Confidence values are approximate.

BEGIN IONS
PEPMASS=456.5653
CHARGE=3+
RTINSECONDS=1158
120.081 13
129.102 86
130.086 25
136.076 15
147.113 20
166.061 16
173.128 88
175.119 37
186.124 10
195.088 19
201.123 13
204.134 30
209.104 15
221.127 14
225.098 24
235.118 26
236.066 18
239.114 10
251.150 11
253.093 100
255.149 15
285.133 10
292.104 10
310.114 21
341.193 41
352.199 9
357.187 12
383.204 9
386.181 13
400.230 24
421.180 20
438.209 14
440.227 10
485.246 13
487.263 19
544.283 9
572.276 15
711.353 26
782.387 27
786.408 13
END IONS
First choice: SLTFHASHSPQR
P(correct): 99%
Molecular formula: C59H90N20O18
Precursor mass error: -0.1 ppm
Bond coverage: 6 of 11
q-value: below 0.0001
Source protein: RecBCD enzyme subunit RecC (recC, B4F2F9)
Order taken from the database: S1-L2, T3-H5, S7-H8, P10-Q11
Peaks accounted for: y1 = 175.119 | y3 = 400.230 | y4 = 487.263 | y6 = 711.353 | y7 = 782.387 | b2 = 201.123 | y3-NH3 = 383.204 | a2 = 173.128 | int TFH = 386.181 | imm F = 120.081

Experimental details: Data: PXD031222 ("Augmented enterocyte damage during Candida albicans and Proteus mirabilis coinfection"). Species listed for the study: Candida albicans and Proteus mirabilis HI4320. The protein sample was treated with trypsin for digestion. Spectra from Q Exactive HF.